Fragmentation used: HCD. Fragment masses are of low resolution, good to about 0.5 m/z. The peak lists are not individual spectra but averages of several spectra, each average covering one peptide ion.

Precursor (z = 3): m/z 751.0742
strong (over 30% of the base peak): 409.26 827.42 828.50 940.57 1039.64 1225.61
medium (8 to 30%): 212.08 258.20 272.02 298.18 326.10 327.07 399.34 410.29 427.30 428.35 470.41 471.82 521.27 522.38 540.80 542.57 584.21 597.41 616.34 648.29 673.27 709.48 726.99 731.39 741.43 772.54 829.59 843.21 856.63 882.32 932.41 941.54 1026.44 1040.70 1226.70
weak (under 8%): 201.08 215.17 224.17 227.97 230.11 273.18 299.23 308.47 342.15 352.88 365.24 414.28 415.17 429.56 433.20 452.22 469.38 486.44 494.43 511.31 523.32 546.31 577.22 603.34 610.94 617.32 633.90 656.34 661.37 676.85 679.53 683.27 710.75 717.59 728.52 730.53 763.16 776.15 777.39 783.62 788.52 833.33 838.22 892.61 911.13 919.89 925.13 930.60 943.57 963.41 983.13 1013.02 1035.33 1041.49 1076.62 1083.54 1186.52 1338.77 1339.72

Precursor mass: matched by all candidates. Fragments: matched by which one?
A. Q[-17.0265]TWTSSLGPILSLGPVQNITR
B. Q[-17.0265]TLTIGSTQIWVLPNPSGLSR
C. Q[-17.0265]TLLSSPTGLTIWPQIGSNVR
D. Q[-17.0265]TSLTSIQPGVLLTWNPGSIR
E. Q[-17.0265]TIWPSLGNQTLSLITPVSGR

Answer: B
Matched b and y ions per candidate: 9 for A, 18 for B, 3 for C, 5 for D and 6 for E.

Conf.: confident
Peak identities: a3 = 298.18, b3 = 326.10, a4 = 399.34, b4-H2O = 409.26, b4-H2O isotope = 410.29, b4 = 427.30, b4 isotope = 428.35, b5-H2O = 522.38, b6 = 597.41, y6 = 616.34, y6 isotope = 617.32, y7 = 730.53, y8 = 827.42, y8 isotope = 828.50, y16^2 = 856.63, y9 = 940.57, y9 isotope = 941.54, b10 = 1026.44, y10 = 1039.64, y10 isotope = 1040.70, y11 = 1225.61, y11 isotope = 1226.70, y12 = 1338.77, y12 isotope = 1339.72